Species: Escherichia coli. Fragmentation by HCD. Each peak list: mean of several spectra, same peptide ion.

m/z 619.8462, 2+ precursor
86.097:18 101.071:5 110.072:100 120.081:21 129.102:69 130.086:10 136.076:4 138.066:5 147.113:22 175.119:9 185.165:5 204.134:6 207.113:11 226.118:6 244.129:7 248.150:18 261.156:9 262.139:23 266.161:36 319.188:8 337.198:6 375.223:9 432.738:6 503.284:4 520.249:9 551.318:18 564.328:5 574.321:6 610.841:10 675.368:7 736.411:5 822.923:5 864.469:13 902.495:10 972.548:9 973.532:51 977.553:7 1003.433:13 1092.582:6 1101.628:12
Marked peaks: y1 +K (147.113); y2 +N[+0.9840] (262.139); y3 +I (375.223); y4 +Q (503.284); y5 +A (574.321); y6 +T (675.368); y8 +NL (902.495); y9 +A (973.532); y10 +K (1101.628); y10++ (551.318); b2 +HK (266.161); b3 +A (337.198); b5 +NL (564.328); b7 +TA (736.411); b8 +Q (864.469); b8++ (432.738); b9 +I (977.553); b10 +N[+0.9840] (1092.582); y1-H2O (129.102); y1-NH3 (130.086); y2-H2O (244.129); b2-H2O (248.150); b3-H2O (319.188); prec-H2O++ (610.841); immonium L/I (86.097); immonium Q (101.071); immonium H (110.072)
Candidates:
1. HKANLTAQIN[+0.9840]K	firm, 99%
Modified residues: deamidation on N10; Bonds covered: 9 of 10; Protein match: Small ribosomal subunit protein bS20 (rpsT, P0A7U7); Position in protein: 75-85; Species: Escherichia coli; Stretches of unproven order: N4-L5